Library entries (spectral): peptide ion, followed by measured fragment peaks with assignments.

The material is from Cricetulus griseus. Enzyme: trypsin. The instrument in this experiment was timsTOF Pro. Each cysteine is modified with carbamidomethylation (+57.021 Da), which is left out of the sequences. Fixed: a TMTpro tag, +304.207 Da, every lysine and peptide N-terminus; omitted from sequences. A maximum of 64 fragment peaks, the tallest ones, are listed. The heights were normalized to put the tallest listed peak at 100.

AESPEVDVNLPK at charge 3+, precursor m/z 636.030
```
(110.085,3)
(124.052,2)
(136.070,3)
(138.092,2)
(141.081,2)
(143.095,2)
(169.101,5)
(172.088,4)
(181.062,2)
(187.109,12)
(188.105,3)
(199.104,6)
(201.114,2)
(227.105,2)
(230.166,2)
(251.250,100)
(253.244,80)
(255.252,79)
(259.265,95)
(261.270,87)
(265.285,63)
(283.170,7)
(293.218,4)
(305.105,3)
(305.218,2)
(309.232,3)
(311.222,2)
(316.205,2)
(322.185,3)
(331.168,2)
(369.176,3)
(372.165,2)
(376.257,8) <b1>
(387.243,2)
(423.187,2)
(427.232,2)
(441.204,10)
(451.318,20) <y1>
(459.749,2)
(477.283,4)
(502.762,1)
(505.295,20) <b2>
(528.234,3)
(532.793,2)
(547.391,8)
(548.372,88) <y2>
(564.337,4) <a3>
(574.316,16) <b3-H2O>
(592.325,68) <b3>
(657.266,2)
(661.454,6) <y3>
(689.376,2) <b4>
(707.347,2)
(708.435,2)
(719.423,2)
(775.497,8) <y4>
(790.426,7) <a5>
(818.421,59) <b5>
(832.401,2)
(889.496,4) <a6>
(917.496,8) <b6>
(1031.528,2)
(1032.521,32) <b7>
(1131.581,2) <b8>
```
Chance of being right: 99%

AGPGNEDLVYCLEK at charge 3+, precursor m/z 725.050
```
(102.054,8) <immonium E>
(112.040,8)
(136.079,81)
(155.080,23)
(156.072,6)
(159.090,8)
(162.093,8)
(169.096,9)
(181.100,10)
(185.122,8)
(194.089,9)
(204.114,9)
(210.112,7)
(230.168,6)
(248.190,8)
(251.246,44)
(255.254,34)
(257.258,64)
(259.268,86)
(261.272,59)
(265.284,100)
(323.227,7)
(376.250,22) <b1>
(393.216,8)
(415.724,11)
(433.266,19) <b2>
(451.316,28) <y1>
(461.346,9)
(463.555,11)
(473.236,14)
(489.152,6)
(493.258,5)
(531.100,13)
(553.185,10)
(570.214,22)
(580.360,8) <y2>
(581.358,23)
(587.340,10) <b4>
(604.384,7)
(627.315,6)
(664.858,15)
(673.307,7)
(693.444,16) <y3>
(695.445,8)
(702.395,5)
(708.882,6)
(726.726,6)
(782.328,5)
(799.550,7)
(813.429,6)
(835.473,5) <y4-H2O>
(853.500,18)
(874.429,5)
(883.347,5)
(906.458,5)
(928.460,6)
(932.521,11)
(945.461,88) <b7>
(979.880,12)
(1016.540,39) <y5>
(1027.483,7)
(1058.551,52) <b8>
(1129.624,8)
(1157.617,11) <b9>
```
Chance of being right: 99%